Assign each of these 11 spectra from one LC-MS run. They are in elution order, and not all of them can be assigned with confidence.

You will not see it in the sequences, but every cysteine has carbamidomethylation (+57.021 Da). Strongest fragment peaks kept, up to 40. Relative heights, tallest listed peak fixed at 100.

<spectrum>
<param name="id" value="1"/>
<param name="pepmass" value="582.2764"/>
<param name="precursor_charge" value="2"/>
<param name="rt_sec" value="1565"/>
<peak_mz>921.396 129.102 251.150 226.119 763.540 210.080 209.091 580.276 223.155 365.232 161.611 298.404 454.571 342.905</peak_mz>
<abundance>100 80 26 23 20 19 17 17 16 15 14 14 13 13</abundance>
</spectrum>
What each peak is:
921.40	y7
226.12	b2-NH3
First choice: KNEEM(+15.99)QNVR (confidence 60%); or something unlisted (confidence 40%)

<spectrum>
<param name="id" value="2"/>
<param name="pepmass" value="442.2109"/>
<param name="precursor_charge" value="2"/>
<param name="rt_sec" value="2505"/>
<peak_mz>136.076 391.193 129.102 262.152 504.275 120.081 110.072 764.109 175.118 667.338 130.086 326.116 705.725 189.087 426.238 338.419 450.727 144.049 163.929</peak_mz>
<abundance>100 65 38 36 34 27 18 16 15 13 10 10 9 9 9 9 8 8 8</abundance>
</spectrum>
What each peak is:
175.12	y1 +R
262.15	y2 +S
391.19	y3 +E
504.28	y4 +L
667.34	y5 +Y
189.09	a2
136.08	immonium Y
First choice: ESYLESR (confidence 99%)
Precursor mass error: -1.2 ppm | Cleavages seen: 5 of 6

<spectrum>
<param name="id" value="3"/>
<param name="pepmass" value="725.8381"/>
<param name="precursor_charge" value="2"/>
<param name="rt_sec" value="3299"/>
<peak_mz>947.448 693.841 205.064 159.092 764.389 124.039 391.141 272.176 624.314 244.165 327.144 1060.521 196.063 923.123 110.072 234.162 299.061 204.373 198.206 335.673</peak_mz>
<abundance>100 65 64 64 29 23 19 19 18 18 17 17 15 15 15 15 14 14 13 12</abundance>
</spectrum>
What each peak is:
244.17	y2 +PK
947.45	y7
1060.52	y8 +I
205.06	b2 +GM(+15.99)
391.14	b3 +W
327.14	b3-CH4SO
693.84	precursor-CH4SO^2
159.09	immonium W
First choice: GM(+15.99)WICQVCRPK (confidence 90%)
Precursor mass error: -4.3 ppm | Cleavages seen: 4 of 10

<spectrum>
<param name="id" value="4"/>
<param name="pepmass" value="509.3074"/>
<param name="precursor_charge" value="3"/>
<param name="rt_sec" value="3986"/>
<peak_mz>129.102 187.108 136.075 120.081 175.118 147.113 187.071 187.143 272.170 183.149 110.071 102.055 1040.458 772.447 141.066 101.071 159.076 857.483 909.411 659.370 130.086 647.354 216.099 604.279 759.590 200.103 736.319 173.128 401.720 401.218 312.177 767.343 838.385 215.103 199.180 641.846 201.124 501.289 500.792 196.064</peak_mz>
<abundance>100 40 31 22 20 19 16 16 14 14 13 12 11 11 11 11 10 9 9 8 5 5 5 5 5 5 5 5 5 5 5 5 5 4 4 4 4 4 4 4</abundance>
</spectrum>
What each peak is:
175.12	y1 +R
272.17	y2 +P
401.22	y3 +E
647.35	y5 +FV
857.48	y7 +PL
102.06	immonium E
120.08	immonium F
First choice: KVEALKPLFVEPR (confidence 90%)
Precursor mass error: -1.6 ppm | Cleavages seen: 5 of 12

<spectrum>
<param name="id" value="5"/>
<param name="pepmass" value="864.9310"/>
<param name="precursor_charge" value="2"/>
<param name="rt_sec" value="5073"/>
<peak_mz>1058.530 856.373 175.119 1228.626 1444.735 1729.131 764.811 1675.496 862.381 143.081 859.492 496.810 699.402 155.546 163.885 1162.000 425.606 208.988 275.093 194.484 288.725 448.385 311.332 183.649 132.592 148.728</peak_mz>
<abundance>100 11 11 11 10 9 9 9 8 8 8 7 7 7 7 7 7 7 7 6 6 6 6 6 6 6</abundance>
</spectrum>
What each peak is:
175.12	y1 +R
1058.53	y9
1228.63	y11 +GL
143.08	b2 +AA
First choice: AAAADTGLPVGECEVLR (confidence 90%)
Precursor mass error: -2.2 ppm | Cleavages seen: 4 of 16

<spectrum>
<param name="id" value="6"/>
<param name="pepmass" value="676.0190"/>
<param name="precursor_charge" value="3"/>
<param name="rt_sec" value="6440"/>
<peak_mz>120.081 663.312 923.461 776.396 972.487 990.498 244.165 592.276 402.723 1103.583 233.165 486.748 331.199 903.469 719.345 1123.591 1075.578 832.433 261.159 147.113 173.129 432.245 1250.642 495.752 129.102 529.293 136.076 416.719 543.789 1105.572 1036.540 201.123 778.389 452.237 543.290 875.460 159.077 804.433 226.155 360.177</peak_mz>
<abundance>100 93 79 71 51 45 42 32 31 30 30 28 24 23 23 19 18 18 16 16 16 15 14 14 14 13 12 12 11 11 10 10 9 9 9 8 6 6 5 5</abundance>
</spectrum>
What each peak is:
147.11	y1 +K
244.17	y2 +P
331.20	y3 +S
432.25	y4 +T
592.28	y5 +C
663.31	y6 +A
776.40	y7 +L
923.46	y8 +F
1036.54	y9 +I
1123.59	y10 +S
159.08	b2 +TG
719.35	b6
360.18	b6^2
832.43	b7 +L
416.72	b7^2
903.47	b8 +A
452.24	b8^2
990.50	b9 +S
495.75	b9^2
1103.58	b10 +I
1250.64	b11 +F
129.10	y1-H2O
226.16	y2-H2O
1105.57	y10-H2O
972.49	b9-H2O
486.75	b9-H2O^2
543.29	b10-H2O^2
804.43	a7
173.13	SI-CO internal
201.12	SI internal
233.17	IF-CO internal
261.16	IF internal
120.08	immonium F
543.79	b10-H2O^2 13C
First choice: TGFREQLASIFLACTSPK (confidence 99%)
Precursor mass error: -0.1 ppm | Cleavages seen: 13 of 17

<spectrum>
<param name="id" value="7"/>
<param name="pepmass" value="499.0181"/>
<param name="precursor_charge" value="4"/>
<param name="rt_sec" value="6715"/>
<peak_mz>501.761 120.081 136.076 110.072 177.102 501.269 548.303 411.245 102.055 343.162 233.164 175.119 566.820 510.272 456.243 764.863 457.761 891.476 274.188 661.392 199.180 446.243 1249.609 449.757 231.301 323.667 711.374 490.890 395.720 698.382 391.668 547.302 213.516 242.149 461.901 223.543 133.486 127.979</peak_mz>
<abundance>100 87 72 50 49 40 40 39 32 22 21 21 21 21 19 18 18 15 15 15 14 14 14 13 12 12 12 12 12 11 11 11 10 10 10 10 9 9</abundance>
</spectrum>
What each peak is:
175.12	y1 +R
274.19	y2 +V
411.25	y3 +H
548.30	y4 +H
661.39	y5 +L
395.72	y6^2 +E
891.48	y7 +T
446.24	y7^2
510.27	y8^2 +Q
566.82	y9^2 +I
343.16	b3 +QDV
456.24	b4 +I
501.27	y8-H2O^2
501.76	y8-NH3^2
242.15	IQ internal
102.06	immonium E
110.07	immonium H
136.08	immonium Y
First choice: QDVIYELIQTELHHVR (confidence 99%)
Precursor mass error: +0.2 ppm | Cleavages seen: 11 of 15

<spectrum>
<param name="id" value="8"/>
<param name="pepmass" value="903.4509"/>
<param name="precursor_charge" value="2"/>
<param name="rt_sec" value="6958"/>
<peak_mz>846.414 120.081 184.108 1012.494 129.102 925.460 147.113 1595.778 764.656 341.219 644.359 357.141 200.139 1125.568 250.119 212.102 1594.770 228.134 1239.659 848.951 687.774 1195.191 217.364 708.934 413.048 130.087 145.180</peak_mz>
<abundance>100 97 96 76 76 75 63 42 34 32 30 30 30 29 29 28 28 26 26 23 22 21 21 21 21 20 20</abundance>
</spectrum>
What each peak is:
147.11	y1 +K
925.46	y7
1012.49	y8 +S
1125.57	y9 +L
1594.77	y14
846.41	y15^2 +P
212.10	b2 +NP
129.10	y1-H2O
130.09	y1-NH3
184.11	a2
357.14	PSGD internal
120.08	immonium F
1595.78	y14 13C
First choice: NPPSGDLLSPYELFEK (confidence 90%)
Precursor mass error: -0.6 ppm | Cleavages seen: 6 of 15

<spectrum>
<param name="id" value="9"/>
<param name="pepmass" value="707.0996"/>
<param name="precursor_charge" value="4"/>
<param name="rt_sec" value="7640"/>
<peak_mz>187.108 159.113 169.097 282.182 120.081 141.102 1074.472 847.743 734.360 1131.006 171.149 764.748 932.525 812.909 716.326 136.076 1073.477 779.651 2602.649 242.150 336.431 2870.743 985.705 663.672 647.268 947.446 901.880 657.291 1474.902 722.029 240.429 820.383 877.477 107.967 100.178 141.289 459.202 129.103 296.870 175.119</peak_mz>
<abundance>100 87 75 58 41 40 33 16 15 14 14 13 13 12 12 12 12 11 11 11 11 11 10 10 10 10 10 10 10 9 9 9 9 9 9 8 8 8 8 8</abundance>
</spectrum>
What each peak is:
175.12	y1 +R
657.29	y5
459.20	y7^2 +IM(+15.99)
647.27	y10^2 +NFD
1073.48	y17^2
187.11	b2 +SV
169.10	b2-H2O
159.11	a2
242.15	LQ internal
282.18	PAL internal
120.08	immonium F
First choice: SVVPALITLLQMEHNFDIM(+15.99)NHACR (confidence 85%); or something unlisted (confidence 15%)
Precursor mass error: -4.6 ppm | Cleavages seen: 6 of 23

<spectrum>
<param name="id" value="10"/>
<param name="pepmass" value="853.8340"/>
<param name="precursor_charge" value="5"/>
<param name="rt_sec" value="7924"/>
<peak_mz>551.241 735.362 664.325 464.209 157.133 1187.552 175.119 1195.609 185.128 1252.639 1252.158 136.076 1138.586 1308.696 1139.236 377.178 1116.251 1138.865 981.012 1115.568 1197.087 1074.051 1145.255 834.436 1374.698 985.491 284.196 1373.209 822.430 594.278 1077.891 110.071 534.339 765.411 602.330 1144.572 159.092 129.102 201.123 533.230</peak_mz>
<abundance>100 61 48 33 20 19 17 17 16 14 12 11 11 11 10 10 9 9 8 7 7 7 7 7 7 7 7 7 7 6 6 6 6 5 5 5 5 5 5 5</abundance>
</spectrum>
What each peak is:
175.12	y1 +R
377.18	y3 +SD
464.21	y4 +S
551.24	y5 +S
664.33	y6 +L
735.36	y7 +A
834.44	y8 +V
185.13	b2 +LA
284.20	b3 +V
534.34	b5 +IH
765.41	b7 +CA
822.43	b8 +G
985.49	b9 +Y
1187.55	b11 +SD
594.28	b11^2
981.01	b18^2
1074.05	b19^2 +W
1195.61	b21^2 +QD
1308.70	b23^2 +II
1373.21	b24^2 +E
1115.57	b29^3
1144.57	b30^3 +S
533.23	y5-H2O
157.13	a2
201.12	LS internal
110.07	immonium H
136.08	immonium Y
159.09	immonium W
First choice: LAVIHCAGYSDPILVHTLWQDIIEKELNDSVALSSSDR (confidence 99%)
Precursor mass error: -3.2 ppm | Cleavages seen: 20 of 37

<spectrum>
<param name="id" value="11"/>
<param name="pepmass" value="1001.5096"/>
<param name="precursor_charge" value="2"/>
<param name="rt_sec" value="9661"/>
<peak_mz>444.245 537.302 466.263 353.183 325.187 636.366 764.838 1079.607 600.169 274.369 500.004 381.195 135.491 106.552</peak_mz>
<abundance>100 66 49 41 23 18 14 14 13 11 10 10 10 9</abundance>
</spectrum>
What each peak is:
444.25	y4
353.18	b4
466.26	b5 +L
537.30	b6 +A
636.37	b7 +V
1079.61	b11
325.19	a4
First choice: (-17.03)-QAGLLAVMAQLGCYVPAEK (confidence 90%)
Precursor mass error: -0.9 ppm | Cleavages seen: 6 of 18

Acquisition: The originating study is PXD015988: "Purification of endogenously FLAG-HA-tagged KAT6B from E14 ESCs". Source organism: Mus musculus. Endogenous KAT6B was tagged at its N-terminus with FLAG-HA by CRISPR editing in mouse E14 embryonic stem cells, and KAT6B with its associated proteins was purified from nuclear extract by anti-FLAG affinity purification to identify interaction partners. Three replicate purifications were analysed. Recorded for this sample: strain: E14 embryonic stem cells; material: nuclear extract; genotype: endogenous N-terminal FLAG-HA-tagged Kat6b; treatment: FLAG affinity purification, bait KAT6B; extract: anti-FLAG pull-down eluate, in-gel trypsin digest. Enzyme: trypsin. Fragmentation was carried out by HCD, with Orbitrap Fusion Lumos as the instrument.